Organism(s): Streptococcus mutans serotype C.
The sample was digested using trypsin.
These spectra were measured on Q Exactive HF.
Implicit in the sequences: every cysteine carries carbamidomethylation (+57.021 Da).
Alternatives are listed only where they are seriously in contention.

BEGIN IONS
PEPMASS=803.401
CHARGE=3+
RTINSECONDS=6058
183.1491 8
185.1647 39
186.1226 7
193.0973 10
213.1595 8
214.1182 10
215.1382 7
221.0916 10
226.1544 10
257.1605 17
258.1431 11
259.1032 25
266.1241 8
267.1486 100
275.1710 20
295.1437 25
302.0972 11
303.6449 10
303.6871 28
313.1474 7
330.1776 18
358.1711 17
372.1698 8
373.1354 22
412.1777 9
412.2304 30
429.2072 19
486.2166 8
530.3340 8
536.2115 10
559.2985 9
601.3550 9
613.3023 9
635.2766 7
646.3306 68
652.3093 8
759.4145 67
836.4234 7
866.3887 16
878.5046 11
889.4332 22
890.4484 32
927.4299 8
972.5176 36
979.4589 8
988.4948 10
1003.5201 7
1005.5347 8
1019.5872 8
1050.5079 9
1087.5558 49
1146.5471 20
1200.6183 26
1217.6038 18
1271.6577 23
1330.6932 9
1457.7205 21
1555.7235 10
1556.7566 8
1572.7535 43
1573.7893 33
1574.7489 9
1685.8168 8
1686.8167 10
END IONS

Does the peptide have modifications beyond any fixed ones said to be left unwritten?
Yes. On the peptide: deamidation on N9.

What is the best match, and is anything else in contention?
FFSGNVAIN[Deamidated]GEALDNVISFHQK
P(correct): 0.98
Runners-up: none

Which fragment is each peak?
185.16: int. VI-CO
186.12: int. NV-CO
213.16: int. VI
214.12: int. NV
257.16: y2-H2O
258.14: y2-NH3
259.10: int. SGN
266.12: int. HQ
267.15: a2
275.17: y2
295.14: b2
302.10: int. N[Deamidated]GE
358.17: int. SGNV
373.14: int. N[Deamidated]GEA
412.23: y3
536.21: b5-NH3
559.30: y4
635.28: b6-NH3
646.33: y5
652.31: b6
759.41: y6
836.42: b8
972.52: y8
1087.56: y9
1200.62: y10
1271.66: y11
1457.72: y13
1555.72: y14-NH3
1572.75: y14
1685.82: y15
1686.82: y15 isotope

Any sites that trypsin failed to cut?
None.

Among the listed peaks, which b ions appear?
b2, b6 and b8.

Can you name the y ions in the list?
y2, y3, y4, y5, y6, y8, y9, y10, y11, y13, y14 and y15.

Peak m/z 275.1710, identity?
The peak at m/z 275.1710 belongs to y2, i.e. the last 2 residues (QK), charge 1+.